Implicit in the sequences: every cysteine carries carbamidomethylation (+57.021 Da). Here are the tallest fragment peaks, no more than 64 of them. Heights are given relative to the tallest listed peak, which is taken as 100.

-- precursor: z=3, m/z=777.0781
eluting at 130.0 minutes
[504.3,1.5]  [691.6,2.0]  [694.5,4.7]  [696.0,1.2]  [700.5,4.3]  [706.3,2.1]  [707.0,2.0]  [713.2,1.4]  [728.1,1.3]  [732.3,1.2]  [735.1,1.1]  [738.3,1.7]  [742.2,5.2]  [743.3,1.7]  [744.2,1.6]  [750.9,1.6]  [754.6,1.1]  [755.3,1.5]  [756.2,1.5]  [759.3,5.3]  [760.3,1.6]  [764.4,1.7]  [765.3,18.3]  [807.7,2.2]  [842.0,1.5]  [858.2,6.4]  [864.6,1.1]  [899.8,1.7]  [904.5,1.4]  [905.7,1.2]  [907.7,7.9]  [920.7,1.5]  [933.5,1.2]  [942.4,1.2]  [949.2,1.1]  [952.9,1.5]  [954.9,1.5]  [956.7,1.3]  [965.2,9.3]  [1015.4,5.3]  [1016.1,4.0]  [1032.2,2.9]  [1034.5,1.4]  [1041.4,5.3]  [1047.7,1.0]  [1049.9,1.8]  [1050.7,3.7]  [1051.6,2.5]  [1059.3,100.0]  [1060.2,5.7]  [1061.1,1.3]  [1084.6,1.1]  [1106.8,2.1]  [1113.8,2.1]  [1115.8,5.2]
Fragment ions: y5 (691.6), y13(2+) (807.7), y14(2+) +T (858.2), y15(2+) +V (907.7), y16(2+) +D (965.2), y17(2+) +T (1015.4), y18(2+) +S (1059.3), y19(2+) +L (1115.8)
Matches:
* VLSTDVTNSHDINELYLFLK(+8.01) (prob. 99%)
PTMs: a heavy SILAC label on K20 | Calculated mass: 2328.2093 Da | Error: +1.4 ppm | Intensity explained: 55% | Cleavages seen: 8 of 19 | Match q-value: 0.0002 | Source protein: Uncharacterized protein (NWMN_2444, A0A0H3KIY0) | Position in protein: 59-78 | Neutral mass: 2328.212 Da

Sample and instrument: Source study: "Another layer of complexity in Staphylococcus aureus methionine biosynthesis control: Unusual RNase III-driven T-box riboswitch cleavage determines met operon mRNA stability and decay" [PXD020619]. The origin of the sample is Staphylococcus aureus subsp. aureus str. Newman. Proteins were subjected to digestion with trypsin. Peptide fragmentation: CID. Fragment tolerance: 0.5 m/z.